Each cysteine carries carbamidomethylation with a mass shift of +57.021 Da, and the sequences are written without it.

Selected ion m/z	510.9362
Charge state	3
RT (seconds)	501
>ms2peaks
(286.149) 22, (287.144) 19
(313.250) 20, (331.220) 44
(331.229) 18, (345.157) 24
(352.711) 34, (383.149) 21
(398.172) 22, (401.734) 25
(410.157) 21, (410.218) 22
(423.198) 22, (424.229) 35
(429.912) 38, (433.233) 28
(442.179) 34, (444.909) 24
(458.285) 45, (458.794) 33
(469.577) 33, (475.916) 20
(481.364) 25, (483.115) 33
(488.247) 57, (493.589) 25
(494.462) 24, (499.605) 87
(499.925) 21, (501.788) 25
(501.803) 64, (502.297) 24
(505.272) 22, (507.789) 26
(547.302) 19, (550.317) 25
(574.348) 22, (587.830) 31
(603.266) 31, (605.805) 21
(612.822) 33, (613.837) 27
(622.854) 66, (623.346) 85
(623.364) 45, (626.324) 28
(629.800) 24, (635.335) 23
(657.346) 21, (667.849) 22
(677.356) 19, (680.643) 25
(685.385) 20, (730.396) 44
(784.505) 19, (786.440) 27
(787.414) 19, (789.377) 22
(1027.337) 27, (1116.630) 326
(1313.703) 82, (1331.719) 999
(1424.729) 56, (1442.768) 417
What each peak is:
m/z 331.220: y2 +RR
m/z 574.348: y4 +KD
m/z 401.734: y6(2+) +VE
m/z 458.285: y7(2+) +L
m/z 501.788: y8(2+) +S
m/z 1116.630: y9 +N
m/z 622.854: y10(2+) +Q
m/z 1331.719: y11 +S
m/z 730.396: y12(2+) +Q
m/z 685.385: y5-H2O
m/z 613.837: y10-H2O(2+)
m/z 1313.703: y11-H2O
m/z 657.346: y11-H2O(2+)
m/z 1442.768: y12-NH3
m/z 398.172: b4-NH3
m/z 505.272: precursor-NH3(3+)
Possible identities:
- AQSQNSLVEKDRR | 0.99
Modifications: none
Molecular formula: C61H107N23O23
Precursor mass error: -2.8 ppm
Bonds covered: 9 of 12
Observed mass: 1529.787 Da
Residues the ladder does not order: V8-E9, K10-D11

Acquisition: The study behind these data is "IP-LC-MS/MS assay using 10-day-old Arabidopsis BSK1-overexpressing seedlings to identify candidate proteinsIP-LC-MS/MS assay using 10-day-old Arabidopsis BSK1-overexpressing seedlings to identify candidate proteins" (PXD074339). organism=Arabidopsis thaliana. Sample conditions: material: seedlings; time: 10 days; extract: anti-GFP immunoprecipitation. Digest: trypsin. Spectra were recorded on timsTOF Pro using CID fragmentation.